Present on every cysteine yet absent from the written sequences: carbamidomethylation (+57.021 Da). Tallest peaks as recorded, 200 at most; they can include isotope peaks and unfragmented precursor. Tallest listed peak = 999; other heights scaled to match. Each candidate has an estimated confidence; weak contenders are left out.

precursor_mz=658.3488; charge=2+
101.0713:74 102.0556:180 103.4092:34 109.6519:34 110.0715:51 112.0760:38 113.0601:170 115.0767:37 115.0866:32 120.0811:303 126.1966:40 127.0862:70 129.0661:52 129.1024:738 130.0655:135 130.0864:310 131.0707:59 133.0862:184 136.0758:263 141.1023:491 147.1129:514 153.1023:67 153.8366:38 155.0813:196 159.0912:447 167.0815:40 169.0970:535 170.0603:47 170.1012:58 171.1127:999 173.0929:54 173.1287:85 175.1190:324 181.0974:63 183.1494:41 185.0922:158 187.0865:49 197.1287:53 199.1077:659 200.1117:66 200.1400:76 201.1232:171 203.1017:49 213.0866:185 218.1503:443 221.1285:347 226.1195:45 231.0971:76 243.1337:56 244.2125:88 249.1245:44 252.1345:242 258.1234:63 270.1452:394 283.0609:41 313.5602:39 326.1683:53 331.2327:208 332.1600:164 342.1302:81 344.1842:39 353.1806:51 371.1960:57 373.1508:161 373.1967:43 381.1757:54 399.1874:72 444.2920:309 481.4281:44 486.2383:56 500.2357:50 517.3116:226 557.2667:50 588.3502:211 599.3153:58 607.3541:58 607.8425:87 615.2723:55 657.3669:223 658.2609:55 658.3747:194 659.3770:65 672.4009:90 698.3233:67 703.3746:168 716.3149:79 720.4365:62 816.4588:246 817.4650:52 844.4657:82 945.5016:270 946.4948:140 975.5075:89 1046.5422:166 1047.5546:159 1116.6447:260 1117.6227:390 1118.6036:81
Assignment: TPATELDAWLAK [almost certain]
Modified residues: none | Molecular formula: C60H94N14O19 | Calculated monoisotopic mass: 1314.6820 Da | Source protein: UPF0696 protein C11orf68 (C11orf68, Q9H3H3) | Species: Homo sapiens
Labelled peaks: y1 (147.1129), y2 (218.1503), y3 (331.2327), y4 (517.3116), y5 (588.3502), y6 (703.3746), y7 (816.4588), y8 (945.5016), y9 (1046.5422), b2 (199.1077), b3 (270.1452), b4 (371.1960), b5 (500.2357), y1-H2O (129.1024), y1-NH3 (130.0864), y2-H2O (200.1400), y2-NH3 (201.1232), y11-NH3++ (599.3153), b2-H2O (181.0974), b3-H2O (252.1345), b4-H2O (353.1806), a2 (171.1127), internal PA-CO (141.1023), internal AT-H2O (155.0813), internal PA (169.0970), internal AT (173.0929), internal TE-CO (203.1017), internal TE-H2O (213.0866), internal TE (231.0971), internal EL (243.1337), internal AW (258.1234), internal TEL-H2O (326.1683), internal TEL (344.1842), internal DAW (373.1508), internal PATE (399.1874), internal LDAW (486.2383), E immonium (102.0556), W immonium (159.0912), internal PA M+1 (170.1012), b2 M+1 (200.1117), y7 M+1 (817.4650), y9 M+1 (1047.5546)

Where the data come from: The sample derives from Homo sapiens. Sample details: material: primary macrophages; treatment: influenza A virus infection (H3N2 Udorn); time: 6 h; extract: phosphopeptide enrichment (iron affinity); method: Q Exactive positive DDA top10 HCD, 110 min gradient. Fragmentation method: HCD.